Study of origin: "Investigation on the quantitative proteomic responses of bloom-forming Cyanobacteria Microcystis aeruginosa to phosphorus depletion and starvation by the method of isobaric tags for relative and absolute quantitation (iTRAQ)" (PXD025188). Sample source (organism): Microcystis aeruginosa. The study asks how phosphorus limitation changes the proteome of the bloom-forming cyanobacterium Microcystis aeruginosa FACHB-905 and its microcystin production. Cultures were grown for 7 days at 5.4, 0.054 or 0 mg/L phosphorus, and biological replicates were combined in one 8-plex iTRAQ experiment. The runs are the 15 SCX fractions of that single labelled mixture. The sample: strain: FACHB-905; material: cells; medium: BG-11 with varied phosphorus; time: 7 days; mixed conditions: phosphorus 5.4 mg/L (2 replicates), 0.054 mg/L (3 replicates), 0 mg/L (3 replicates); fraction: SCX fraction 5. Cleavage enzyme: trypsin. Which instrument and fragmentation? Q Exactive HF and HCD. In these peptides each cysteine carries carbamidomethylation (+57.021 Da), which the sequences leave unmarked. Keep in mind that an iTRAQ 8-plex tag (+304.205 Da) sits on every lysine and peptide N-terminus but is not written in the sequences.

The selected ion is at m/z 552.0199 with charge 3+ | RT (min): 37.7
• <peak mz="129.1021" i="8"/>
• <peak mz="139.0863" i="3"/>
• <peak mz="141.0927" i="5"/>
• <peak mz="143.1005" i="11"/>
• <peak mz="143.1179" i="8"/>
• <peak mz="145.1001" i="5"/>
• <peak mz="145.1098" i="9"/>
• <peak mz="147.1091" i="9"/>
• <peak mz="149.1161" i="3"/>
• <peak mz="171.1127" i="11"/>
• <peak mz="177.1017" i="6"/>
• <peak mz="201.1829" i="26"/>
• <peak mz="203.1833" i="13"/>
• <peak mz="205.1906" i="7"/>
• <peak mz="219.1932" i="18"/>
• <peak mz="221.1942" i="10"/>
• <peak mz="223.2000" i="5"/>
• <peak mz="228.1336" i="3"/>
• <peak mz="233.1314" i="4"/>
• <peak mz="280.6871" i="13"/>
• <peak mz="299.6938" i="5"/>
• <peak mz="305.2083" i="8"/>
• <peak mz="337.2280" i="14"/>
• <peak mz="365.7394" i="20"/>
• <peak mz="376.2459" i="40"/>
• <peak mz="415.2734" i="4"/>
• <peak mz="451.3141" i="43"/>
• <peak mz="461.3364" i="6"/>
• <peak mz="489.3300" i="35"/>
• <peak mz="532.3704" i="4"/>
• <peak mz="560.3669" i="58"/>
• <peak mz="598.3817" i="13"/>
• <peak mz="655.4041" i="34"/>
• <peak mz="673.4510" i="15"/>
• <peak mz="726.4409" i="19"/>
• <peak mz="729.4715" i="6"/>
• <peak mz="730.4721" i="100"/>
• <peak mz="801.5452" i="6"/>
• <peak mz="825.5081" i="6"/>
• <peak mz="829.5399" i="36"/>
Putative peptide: AIALGVVAGFK, 99%
Calculated monoisotopic mass: 1653.0439 Da; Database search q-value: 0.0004; Protein: SLH domain-containing protein (MAE_43600, B0JSM4); Protein positions: 214-224; Neutral mass: 1653.038 Da; Stretches of unproven order: none
Peak annotations:
• <peak mz="129.1021" i="8"/> n/a
• <peak mz="139.0863" i="3"/> n/a
• <peak mz="141.0927" i="5"/> n/a
• <peak mz="143.1005" i="11"/> n/a
• <peak mz="143.1179" i="8"/> internal LG-28
• <peak mz="145.1001" i="5"/> n/a
• <peak mz="145.1098" i="9"/> n/a
• <peak mz="147.1091" i="9"/> n/a
• <peak mz="149.1161" i="3"/> n/a
• <peak mz="171.1127" i="11"/> internal LG
• <peak mz="177.1017" i="6"/> n/a
• <peak mz="201.1829" i="26"/> n/a
• <peak mz="203.1833" i="13"/> n/a
• <peak mz="205.1906" i="7"/> n/a
• <peak mz="219.1932" i="18"/> n/a
• <peak mz="221.1942" i="10"/> n/a
• <peak mz="223.2000" i="5"/> n/a
• <peak mz="228.1336" i="3"/> internal VAG
• <peak mz="233.1314" i="4"/> n/a
• <peak mz="280.6871" i="13"/> n/a
• <peak mz="299.6938" i="5"/> y2^2+
• <peak mz="305.2083" i="8"/> tag ion
• <peak mz="337.2280" i="14"/> n/a
• <peak mz="365.7394" i="20"/> n/a
• <peak mz="376.2459" i="40"/> b1
• <peak mz="415.2734" i="4"/> n/a
• <peak mz="451.3141" i="43"/> y1
• <peak mz="461.3364" i="6"/> a2
• <peak mz="489.3300" i="35"/> b2
• <peak mz="532.3704" i="4"/> a3
• <peak mz="560.3669" i="58"/> b3
• <peak mz="598.3817" i="13"/> y2
• <peak mz="655.4041" i="34"/> y3
• <peak mz="673.4510" i="15"/> b4
• <peak mz="726.4409" i="19"/> y4
• <peak mz="729.4715" i="6"/> n/a
• <peak mz="730.4721" i="100"/> b5
• <peak mz="801.5452" i="6"/> a6
• <peak mz="825.5081" i="6"/> y5
• <peak mz="829.5399" i="36"/> b6